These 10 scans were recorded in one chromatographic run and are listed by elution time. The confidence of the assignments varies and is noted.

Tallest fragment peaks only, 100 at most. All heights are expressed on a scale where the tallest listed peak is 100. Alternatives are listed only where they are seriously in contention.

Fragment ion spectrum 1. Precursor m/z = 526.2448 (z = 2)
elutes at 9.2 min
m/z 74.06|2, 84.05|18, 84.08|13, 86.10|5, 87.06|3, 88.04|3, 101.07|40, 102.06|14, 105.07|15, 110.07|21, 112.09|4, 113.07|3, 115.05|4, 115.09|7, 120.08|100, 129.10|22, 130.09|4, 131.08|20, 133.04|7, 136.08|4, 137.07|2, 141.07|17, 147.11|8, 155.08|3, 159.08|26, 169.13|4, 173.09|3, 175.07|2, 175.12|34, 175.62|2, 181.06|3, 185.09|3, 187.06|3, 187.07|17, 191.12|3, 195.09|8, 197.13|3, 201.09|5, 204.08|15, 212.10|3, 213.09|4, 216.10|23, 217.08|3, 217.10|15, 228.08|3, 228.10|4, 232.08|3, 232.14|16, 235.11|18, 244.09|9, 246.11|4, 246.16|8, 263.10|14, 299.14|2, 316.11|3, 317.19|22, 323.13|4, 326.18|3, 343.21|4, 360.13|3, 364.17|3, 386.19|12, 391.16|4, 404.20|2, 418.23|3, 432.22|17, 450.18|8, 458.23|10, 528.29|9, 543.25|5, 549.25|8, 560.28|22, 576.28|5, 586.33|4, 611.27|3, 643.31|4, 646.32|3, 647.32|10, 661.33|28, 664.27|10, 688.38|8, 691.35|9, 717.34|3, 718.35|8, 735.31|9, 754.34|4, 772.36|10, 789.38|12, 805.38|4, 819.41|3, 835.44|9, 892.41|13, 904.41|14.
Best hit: not identified
Neutral mass: 1050.475 Da

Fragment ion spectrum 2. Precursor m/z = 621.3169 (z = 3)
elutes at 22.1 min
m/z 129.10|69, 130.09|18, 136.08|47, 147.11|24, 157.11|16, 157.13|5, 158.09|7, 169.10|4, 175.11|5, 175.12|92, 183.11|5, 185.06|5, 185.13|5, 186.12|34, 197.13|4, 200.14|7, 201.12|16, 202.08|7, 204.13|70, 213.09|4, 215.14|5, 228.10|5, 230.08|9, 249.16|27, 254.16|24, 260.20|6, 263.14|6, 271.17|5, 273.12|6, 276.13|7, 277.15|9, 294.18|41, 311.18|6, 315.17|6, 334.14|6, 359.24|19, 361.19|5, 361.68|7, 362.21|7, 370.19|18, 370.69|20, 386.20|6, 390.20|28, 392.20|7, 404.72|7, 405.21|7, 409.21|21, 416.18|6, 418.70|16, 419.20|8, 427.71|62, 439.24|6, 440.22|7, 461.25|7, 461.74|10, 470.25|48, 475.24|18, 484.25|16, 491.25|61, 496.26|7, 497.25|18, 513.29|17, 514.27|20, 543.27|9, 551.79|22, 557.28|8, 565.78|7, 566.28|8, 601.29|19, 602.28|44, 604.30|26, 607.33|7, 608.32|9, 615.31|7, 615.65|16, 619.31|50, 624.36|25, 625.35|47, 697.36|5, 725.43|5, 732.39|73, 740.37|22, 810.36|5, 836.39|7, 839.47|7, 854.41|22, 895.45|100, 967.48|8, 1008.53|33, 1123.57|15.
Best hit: none found
Neutral mass: 1860.929 Da

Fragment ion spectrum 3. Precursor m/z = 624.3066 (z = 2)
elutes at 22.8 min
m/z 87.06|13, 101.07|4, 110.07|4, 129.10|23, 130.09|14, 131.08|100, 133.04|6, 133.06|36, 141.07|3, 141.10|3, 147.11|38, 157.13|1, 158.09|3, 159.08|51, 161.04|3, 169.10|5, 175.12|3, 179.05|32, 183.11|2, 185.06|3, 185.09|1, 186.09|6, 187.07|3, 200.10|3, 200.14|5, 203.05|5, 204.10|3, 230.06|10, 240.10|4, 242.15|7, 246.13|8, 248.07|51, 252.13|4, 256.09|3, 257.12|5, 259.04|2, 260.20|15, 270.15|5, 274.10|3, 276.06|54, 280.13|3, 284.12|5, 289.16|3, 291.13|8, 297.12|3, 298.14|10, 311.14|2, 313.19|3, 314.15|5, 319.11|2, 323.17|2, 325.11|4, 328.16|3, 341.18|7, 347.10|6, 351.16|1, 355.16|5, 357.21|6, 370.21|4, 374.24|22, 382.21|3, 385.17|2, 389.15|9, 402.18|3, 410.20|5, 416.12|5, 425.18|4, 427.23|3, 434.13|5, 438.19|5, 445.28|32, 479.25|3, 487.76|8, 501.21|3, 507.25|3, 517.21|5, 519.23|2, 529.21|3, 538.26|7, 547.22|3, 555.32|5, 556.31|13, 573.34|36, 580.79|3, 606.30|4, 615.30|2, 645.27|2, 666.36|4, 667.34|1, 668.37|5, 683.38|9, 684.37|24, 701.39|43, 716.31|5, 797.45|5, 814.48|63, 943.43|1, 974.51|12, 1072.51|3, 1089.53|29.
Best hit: no confident match
Neutral mass: 1246.599 Da

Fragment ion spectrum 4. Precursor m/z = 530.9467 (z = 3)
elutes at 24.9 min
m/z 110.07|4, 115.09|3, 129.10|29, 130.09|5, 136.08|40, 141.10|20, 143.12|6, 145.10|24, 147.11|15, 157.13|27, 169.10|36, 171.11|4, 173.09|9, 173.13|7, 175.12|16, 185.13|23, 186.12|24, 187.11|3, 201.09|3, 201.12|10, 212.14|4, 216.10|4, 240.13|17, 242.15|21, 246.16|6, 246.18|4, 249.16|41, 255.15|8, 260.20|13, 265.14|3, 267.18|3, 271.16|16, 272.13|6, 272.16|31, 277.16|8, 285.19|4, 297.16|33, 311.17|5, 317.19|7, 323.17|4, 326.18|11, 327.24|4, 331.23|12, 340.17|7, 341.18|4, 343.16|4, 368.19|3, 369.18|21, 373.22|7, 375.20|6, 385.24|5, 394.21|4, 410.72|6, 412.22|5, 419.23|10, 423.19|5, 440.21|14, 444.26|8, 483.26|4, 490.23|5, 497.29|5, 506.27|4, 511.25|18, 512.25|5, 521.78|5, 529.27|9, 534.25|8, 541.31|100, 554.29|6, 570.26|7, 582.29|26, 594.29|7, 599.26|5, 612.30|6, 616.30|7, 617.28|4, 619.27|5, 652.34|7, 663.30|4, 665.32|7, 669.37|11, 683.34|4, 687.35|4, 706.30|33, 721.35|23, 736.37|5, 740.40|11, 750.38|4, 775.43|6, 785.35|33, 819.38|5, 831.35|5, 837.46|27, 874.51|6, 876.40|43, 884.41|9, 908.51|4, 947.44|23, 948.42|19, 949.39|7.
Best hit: no reliable match
Neutral mass: 1589.818 Da

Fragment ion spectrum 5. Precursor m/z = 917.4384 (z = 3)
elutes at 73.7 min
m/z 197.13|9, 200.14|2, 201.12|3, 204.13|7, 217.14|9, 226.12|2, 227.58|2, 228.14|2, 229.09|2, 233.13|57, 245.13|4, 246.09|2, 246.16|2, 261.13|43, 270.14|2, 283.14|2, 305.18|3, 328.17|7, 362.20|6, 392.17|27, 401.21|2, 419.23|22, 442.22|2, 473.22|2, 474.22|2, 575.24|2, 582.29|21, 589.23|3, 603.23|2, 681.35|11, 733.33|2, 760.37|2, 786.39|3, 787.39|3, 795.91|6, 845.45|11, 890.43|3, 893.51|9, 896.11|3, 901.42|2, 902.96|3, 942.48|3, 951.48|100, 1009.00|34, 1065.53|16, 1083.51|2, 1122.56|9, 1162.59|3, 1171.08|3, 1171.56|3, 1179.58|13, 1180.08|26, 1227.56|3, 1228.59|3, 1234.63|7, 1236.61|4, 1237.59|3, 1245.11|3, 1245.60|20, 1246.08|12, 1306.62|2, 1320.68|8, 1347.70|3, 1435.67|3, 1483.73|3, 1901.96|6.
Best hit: no confident match
Neutral mass: 2749.293 Da

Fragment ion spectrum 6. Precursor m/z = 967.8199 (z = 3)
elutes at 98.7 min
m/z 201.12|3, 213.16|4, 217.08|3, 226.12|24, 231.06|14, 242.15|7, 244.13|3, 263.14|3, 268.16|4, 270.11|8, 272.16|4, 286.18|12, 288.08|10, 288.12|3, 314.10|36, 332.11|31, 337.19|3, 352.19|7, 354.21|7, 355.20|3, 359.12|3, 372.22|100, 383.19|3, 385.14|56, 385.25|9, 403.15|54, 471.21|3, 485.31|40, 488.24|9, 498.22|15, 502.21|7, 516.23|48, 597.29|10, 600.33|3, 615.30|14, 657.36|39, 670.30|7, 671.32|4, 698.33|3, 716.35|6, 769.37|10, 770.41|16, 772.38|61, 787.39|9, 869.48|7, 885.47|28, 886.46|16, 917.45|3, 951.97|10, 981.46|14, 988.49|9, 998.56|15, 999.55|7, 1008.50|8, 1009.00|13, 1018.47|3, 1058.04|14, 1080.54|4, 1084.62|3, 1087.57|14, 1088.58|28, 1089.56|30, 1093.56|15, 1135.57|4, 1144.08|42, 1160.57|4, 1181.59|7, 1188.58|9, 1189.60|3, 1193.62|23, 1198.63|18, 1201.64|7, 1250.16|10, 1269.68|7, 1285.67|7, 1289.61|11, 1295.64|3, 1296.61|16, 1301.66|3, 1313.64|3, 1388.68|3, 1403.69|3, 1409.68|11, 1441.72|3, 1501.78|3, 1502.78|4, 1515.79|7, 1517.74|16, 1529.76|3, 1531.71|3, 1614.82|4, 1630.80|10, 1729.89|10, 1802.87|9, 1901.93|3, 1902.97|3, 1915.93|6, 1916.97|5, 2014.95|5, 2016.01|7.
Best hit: no reliable match
Neutral mass: 2900.438 Da

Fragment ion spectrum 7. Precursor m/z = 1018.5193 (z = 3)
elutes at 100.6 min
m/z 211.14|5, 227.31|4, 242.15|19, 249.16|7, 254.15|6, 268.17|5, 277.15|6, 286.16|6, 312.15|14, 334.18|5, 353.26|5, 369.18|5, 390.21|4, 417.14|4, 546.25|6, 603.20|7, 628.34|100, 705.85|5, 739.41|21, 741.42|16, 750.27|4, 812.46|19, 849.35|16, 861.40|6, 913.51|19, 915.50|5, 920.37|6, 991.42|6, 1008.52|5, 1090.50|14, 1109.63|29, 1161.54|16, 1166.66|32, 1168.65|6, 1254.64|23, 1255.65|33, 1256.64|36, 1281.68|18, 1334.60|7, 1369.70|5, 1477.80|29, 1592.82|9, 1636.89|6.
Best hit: no reliable match
Neutral mass: 3052.536 Da

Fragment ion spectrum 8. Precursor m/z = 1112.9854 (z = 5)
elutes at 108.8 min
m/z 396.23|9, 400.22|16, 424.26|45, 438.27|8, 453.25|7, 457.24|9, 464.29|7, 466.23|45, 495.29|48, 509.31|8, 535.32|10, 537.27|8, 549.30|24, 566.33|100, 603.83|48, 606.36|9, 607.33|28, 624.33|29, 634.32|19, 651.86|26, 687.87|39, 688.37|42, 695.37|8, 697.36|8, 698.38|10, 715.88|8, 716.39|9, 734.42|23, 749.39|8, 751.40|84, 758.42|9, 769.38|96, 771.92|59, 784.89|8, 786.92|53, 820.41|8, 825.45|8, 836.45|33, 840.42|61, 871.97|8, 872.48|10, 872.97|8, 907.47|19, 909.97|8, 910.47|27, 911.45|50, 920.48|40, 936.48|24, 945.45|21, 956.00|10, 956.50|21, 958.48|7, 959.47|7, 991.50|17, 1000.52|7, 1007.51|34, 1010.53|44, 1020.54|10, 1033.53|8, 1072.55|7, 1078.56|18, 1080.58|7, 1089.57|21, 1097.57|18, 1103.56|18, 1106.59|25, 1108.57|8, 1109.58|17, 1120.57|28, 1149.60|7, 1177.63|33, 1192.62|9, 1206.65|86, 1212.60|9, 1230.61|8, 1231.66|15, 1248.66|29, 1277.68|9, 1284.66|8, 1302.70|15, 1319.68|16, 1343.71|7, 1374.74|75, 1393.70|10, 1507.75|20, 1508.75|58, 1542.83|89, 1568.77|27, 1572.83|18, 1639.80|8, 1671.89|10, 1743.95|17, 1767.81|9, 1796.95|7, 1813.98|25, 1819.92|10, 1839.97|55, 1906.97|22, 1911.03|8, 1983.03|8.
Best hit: no reliable match
Neutral mass: 5559.891 Da

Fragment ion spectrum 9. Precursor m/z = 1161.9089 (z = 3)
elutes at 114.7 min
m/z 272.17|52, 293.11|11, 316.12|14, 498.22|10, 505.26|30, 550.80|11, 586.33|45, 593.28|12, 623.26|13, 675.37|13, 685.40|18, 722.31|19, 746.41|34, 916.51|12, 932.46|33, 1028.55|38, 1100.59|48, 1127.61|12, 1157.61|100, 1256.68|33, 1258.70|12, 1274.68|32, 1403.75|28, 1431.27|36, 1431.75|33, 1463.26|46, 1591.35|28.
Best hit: none found
Neutral mass: 3482.705 Da

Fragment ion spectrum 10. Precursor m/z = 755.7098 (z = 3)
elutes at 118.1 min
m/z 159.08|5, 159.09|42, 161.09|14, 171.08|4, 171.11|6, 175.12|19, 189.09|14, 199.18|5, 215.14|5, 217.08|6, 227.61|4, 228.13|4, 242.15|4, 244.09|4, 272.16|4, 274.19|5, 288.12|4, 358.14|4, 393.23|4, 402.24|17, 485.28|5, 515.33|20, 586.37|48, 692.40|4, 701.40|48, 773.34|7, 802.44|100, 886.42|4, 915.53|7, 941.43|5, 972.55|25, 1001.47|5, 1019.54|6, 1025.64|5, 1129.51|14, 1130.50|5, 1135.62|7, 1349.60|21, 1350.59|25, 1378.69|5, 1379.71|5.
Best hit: unidentified
Neutral mass: 2264.108 Da
Some peaks fit a peptide that may have been co-isolated: STWNFHLGGEYGITDALQVR, 3+, precursor 755.38. Ions: 175.12 is y1 | 189.09 is b2 | 274.19 is y2 | 402.24 is y3 | 515.33 is y4 | 586.37 is y5 | 701.40 is y6 | 773.34 is b6 | 802.44 is y7 | 886.42 is b7 | 915.53 is y8 | 972.55 is y9 | 1129.51 is b10 | 1349.60 is b12 | 1378.69 is y13

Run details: Source organism: Myxococcus xanthus DK 1622. Sample details: strain: DK1622 derivative. The proteins were cleaved with trypsin. The instrument used was Q Exactive.